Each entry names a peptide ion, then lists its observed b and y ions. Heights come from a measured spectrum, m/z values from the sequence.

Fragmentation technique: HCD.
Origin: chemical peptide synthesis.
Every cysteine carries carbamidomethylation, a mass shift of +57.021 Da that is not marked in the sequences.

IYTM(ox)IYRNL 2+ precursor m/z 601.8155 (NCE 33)
BEGIN PEAKS
  132.102 <4> "y1"
  246.145 <4> "y2"
  277.155 <32> "b2"
  378.202 <11> "b3"
  402.246 <23> "y3"
  413.218 <4> "y6 2+"
  463.742 <11> "y7 2+"
  479.247 <2> "b7 2+"
  525.238 <6> "b4"
  536.268 <26> "b8 2+"
  545.273 <3> "y8 2+"
  565.309 <77> "y4"
  638.322 <2> "b5"
  678.393 <83> "y5"
  825.429 <40> "y6"
  926.476 <100> "y7"
  957.486 <2> "b7"
  1071.529 <7> "b8"
  1089.540 <32> "y8"
END PEAKS

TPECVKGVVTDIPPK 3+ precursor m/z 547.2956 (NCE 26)
BEGIN PEAKS
  147.113 <15> "y1"
  171.113 <35> "y3 2+"
  199.108 <34> "b2"
  244.166 <36> "y2"
  341.218 <100> "y3"
  454.302 <75> "y4"
  485.755 <15> "b9 2+"
  569.329 <9> "y5"
  587.249 <14> "b5"
  593.792 <75> "b11 2+"
  656.868 <16> "y12 2+"
  670.377 <51> "y6"
  721.390 <76> "y13 2+"
  769.445 <36> "y7"
  769.916 <67> "y14 2+"
  871.434 <12> "b8"
END PEAKS

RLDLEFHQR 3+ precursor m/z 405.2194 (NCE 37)
BEGIN PEAKS
  175.119 <27> "y1"
  193.113 <1> "b3 2+"
  220.622 <30> "y3 2+"
  270.192 <7> "b2"
  294.156 <4> "y4 2+"
  303.178 <35> "y2"
  358.677 <1> "y5 2+"
  385.219 <100> "b3"
  415.219 <1> "y6 2+"
  440.236 <36> "y3"
  498.303 <28> "b4"
  587.305 <19> "y4"
  627.346 <24> "b5"
  716.347 <4> "y5"
  774.414 <2> "b6"
  829.432 <1> "y6"
  944.458 <1> "y7"
END PEAKS

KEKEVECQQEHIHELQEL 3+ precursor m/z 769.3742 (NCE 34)
BEGIN PEAKS
  132.102 <100> "y1"
  258.145 <35> "b2"
  261.145 <12> "y2"
  372.200 <15> "b6 2+"
  386.240 <24> "b3"
  389.203 <11> "y3"
  452.216 <9> "b7 2+"
  502.287 <2> "y4"
  515.282 <16> "b4"
  516.245 <11> "b8 2+"
  580.274 <8> "b9 2+"
  614.351 <20> "b5"
  644.796 <10> "b10 2+"
  713.325 <49> "b11 2+"
  743.393 <21> "b6"
  768.389 <12> "y6"
  769.867 <35> "b12 2+"
  838.396 <59> "b13 2+"
  902.918 <80> "b14 2+"
  903.424 <88> "b7"
  959.460 <51> "b15 2+"
  960.941 <7> "y15 2+"
  1018.532 <7> "y8"
  1023.489 <14> "b16 2+"
  1024.989 <6> "y16 2+"
  1031.483 <10> "b8"
  1159.541 <4> "b9"
  1288.584 <7> "b10"
  1425.643 <4> "b11"
END PEAKS

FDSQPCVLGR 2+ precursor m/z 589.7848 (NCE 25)
BEGIN PEAKS
  175.119 <1> "y1"
  232.140 <7> "y2"
  263.103 <21> "b2"
  302.665 <1> "y5 2+"
  345.224 <6> "y3"
  350.135 <6> "b3"
  351.192 <12> "y6 2+"
  415.221 <1> "y7 2+"
  444.293 <2> "y4"
  458.737 <3> "y8 2+"
  478.193 <11> "b4"
  516.251 <1> "y9 2+"
  575.246 <1> "b5"
  604.324 <3> "y5"
  701.376 <100> "y6"
  735.277 <1> "b6"
  829.435 <4> "y7"
  834.345 <1> "b7"
  916.467 <11> "y8"
  947.429 <1> "b8"
  1004.451 <1> "b9"
  1031.494 <3> "y9"
END PEAKS

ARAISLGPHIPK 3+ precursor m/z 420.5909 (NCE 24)
BEGIN PEAKS
  147.113 <30> "y1"
  244.166 <45> "y2"
  250.153 <6> "b5 2+"
  296.184 <44> "y5 2+"
  299.183 <3> "b3"
  324.695 <48> "y6 2+"
  357.250 <11> "y3"
  381.237 <13> "y7 2+"
  424.753 <7> "y8 2+"
  452.262 <100> "b9 2+"
  481.295 <19> "y9 2+"
  494.309 <5> "y4"
  499.299 <63> "b5"
  508.804 <98> "b10 2+"
  557.330 <31> "b11 2+"
  591.361 <27> "y5"
  612.383 <19> "b6"
  648.383 <39> "y6"
  669.404 <48> "b7"
  903.516 <4> "b9"
END PEAKS

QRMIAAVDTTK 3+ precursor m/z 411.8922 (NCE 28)
BEGIN PEAKS
  147.113 <28> "y1"
  175.108 <1> "y3 2+"
  208.607 <23> "b3 2+"
  248.160 <26> "y2"
  265.149 <7> "b4 2+"
  282.155 <8> "y5 2+"
  285.167 <29> "b2"
  300.668 <9> "b5 2+"
  336.187 <2> "b6 2+"
  349.208 <39> "y3"
  416.207 <73> "b3"
  464.235 <100> "y4"
  529.292 <79> "b4"
  553.305 <5> "y10 2+"
  563.304 <78> "y5"
  600.329 <66> "b5"
  634.341 <90> "y6"
  671.366 <61> "b6"
  705.378 <51> "y7"
  818.462 <3> "y8"
END PEAKS

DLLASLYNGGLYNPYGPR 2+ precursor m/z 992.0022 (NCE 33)
BEGIN PEAKS
  175.119 <23> "y1"
  229.118 <80> "b2"
  329.193 <21> "y3"
  342.202 <70> "b3"
  413.239 <29> "b4"
  492.257 <8> "y4"
  500.271 <13> "b5"
  589.309 <80> "y5"
  703.352 <45> "y6"
  866.416 <62> "y7"
  979.500 <12> "y8"
  1036.521 <36> "y9"
  1093.542 <81> "y10"
  1207.585 <93> "y11"
  1370.649 <100> "y12"
  1483.733 <21> "y13"
  1570.765 <29> "y14"
END PEAKS